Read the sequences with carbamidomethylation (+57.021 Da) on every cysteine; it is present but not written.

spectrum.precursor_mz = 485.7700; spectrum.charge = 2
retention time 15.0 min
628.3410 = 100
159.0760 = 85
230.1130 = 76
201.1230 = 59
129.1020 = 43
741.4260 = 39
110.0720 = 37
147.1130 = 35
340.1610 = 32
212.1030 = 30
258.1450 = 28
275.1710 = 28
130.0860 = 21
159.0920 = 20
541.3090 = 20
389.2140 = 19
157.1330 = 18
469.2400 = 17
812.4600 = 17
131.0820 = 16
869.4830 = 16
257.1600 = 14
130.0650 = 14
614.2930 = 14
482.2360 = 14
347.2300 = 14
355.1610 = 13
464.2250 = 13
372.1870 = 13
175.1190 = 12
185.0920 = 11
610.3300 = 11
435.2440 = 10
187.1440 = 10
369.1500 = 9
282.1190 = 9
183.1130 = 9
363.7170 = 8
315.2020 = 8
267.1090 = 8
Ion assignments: y1 = 147.1130, y3 = 347.2300, y5 = 541.3090, y6 = 628.3410, y7 = 741.4260, y8 = 812.4600, y9 = 869.4830, y9^2+ = 435.2440, b2 = 159.0760, b3 = 230.1130, y1-H2O = 129.1020, y1-NH3 = 130.0860, y6-H2O = 610.3300, b3-H2O = 212.1030, b6-H2O = 469.2400, a2 = 131.0820, int(IS-H2O) = 183.1130, int(IS) = 201.1230, int(ISG) = 258.1450, int(SGH) = 282.1190, int(SGHS) = 369.1500, Imm-H = 110.0720
Assignment: TGAISGHSLK
Posterior probability: 99%
Alternative assignments: -
Calculated mass: 969.5243 Da; Explained intensity: 72%; Order not shown by the fragments: G6-H7, S8-L9

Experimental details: Digested with trypsin. Recorded on Q Exactive HF-X.